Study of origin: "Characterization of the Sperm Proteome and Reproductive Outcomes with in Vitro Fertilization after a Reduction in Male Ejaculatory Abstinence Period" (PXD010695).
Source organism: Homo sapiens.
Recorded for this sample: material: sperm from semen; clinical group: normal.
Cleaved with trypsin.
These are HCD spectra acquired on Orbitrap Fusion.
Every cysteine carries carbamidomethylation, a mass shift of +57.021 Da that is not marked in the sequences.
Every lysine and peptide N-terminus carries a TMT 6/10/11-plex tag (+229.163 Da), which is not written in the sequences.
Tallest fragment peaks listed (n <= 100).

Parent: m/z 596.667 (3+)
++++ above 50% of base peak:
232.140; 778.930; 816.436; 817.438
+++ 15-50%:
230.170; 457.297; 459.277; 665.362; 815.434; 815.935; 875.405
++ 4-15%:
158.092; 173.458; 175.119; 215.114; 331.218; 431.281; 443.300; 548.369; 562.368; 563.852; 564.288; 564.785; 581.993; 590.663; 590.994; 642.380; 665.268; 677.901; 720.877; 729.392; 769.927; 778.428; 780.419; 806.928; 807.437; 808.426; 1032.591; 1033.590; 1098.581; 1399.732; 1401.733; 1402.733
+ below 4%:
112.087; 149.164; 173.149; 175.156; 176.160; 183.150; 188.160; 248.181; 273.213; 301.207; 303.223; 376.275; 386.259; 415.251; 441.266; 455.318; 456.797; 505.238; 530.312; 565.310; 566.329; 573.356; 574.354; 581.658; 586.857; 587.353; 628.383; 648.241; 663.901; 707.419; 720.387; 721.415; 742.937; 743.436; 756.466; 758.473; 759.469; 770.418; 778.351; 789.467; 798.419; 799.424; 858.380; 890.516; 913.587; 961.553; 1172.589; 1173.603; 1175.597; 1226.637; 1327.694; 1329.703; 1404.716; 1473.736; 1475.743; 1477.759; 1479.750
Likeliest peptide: TQPKPICASDGR
Conf.: 0.99
Bond coverage: 10 of 11
Fragment ions: 175.119 is y1, 232.140 is y2, 505.238 is y5, 665.268 is y6, 778.351 is y7, 875.405 is y8, 1329.703 is y10, 665.362 is y10 2+, 729.392 is y11 2+, 331.218 is b1, 459.277 is b2, 913.587 is b4, 457.297 is b4 2+, 562.368 is b6 2+, 642.380 is b7 2+, 677.901 is b8 2+, 721.415 is b9 2+, 778.930 is b10 2+, 807.437 is b11 2+, 158.092 is y1-NH3, 215.114 is y2-NH3, 648.241 is y6-NH3, 858.380 is y8-NH3, 720.387 is y11-H2O 2+, 720.877 is y11-NH3 2+, 441.266 is b2-H2O, 769.927 is b10-H2O 2+, 770.418 is b10-NH3 2+, 303.223 is a1, 431.281 is a2, 590.663 is parent-H2O 3+, 590.994 is parent-NH3 3+, 455.318 is PK internal, 112.087 is immonium R-NH3, 230.170 is tag ion